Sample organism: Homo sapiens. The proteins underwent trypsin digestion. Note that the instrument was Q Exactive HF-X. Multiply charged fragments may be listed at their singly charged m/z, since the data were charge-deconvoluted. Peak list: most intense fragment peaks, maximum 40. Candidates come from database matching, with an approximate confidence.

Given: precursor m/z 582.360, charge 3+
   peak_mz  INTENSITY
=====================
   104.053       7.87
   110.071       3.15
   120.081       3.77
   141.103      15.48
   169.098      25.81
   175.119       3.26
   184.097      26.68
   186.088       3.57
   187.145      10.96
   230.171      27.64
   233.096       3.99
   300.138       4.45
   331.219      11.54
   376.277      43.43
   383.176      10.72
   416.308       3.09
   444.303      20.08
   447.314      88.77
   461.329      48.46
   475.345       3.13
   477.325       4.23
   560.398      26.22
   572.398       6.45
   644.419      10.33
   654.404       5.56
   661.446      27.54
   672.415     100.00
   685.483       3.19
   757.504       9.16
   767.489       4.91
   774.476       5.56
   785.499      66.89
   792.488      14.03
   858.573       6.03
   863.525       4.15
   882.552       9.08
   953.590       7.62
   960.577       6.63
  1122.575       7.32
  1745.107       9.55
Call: [+229.1629]-TLK[+100.0160]IPAMTIAK[+229.1629]
Confidence: 0.90
PTMs: a TMT 6/10/11-plex tag on the N-terminus, succinylation on K3 and a TMT 6/10/11-plex tag on K11; Molecular formula: C74[13C]8H143N15[15N]2O21S; Source protein: 60 kDa heat shock protein, mitochondrial (HSPD1, P10809); Neutral mass: 1744.058 Da
Peaks accounted for: 104.05 [immonium M], 141.10 [PA-CO internal], 169.10 [PA internal], 230.17 [whole tag], 233.10 [MT internal], 300.14 [PAM internal], 331.22 [b1], 376.28 [y1], 416.31 [a2], 444.30 [b2], 447.31 [y2], 560.40 [y3], 644.42 [a3], 654.40 [b3-H2O], 661.45 [y4], 672.42 [b3], 757.50 [a4], 767.49 [b4-H2O], 774.48 [y5-H2O], 785.50 [b4], 792.49 [y5], 863.53 [y6], 882.55 [b5], 953.59 [b6], 960.58 [y7]